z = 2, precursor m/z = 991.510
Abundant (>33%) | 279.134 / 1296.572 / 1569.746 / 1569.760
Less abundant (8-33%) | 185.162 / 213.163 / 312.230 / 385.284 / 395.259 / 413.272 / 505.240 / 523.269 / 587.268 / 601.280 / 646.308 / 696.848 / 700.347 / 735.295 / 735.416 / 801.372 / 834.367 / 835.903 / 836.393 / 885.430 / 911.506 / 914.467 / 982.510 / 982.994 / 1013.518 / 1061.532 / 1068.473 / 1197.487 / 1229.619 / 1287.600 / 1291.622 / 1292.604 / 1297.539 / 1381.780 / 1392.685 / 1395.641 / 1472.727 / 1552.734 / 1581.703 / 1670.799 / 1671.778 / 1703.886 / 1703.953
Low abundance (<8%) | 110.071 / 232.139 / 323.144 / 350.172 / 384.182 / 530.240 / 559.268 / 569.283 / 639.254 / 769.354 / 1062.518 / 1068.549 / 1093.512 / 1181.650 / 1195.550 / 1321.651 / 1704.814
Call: VLVTPGQC(cam)NVLTVHNAPY, near certain, 99%
Formula: C88H140N24O26S; Monoisotopic mass: 1981.0091 Da; Matched intensity: 46%; Bonds covered: 10 of 17; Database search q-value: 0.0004; Neutral mass: 1981.005 Da; Residues whose order the peaks leave open: V1-L2, P5-Q7, C8-V10, H14-N15, P17-Y18
Fragment annotation:
279.13 y2
350.17 y3
601.28 y5
700.35 y6
914.47 y8
1287.60 y11
1569.75 y14
1670.80 y15
835.90 y15^2
885.43 y16^2
213.16 b2
312.23 b3
413.27 b4
1068.55 b10
1181.65 b11
1703.89 b16
1552.73 y14-17
395.26 b4-18
185.16 a2
385.28 a4
982.51 precursor-18^2
982.99 precursor-17^2
323.14 int HNA
110.07 Imm-H

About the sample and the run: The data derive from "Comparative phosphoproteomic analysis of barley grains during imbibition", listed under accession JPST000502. Experimental condition: organism: Hordeum vulgare; strain: Golden Promise; material: embryo; extract: phosphopeptide enrichment (HAMMOC, titania). Proteins were digested with trypsin. Acquisition instrument: TripleTOF 5600.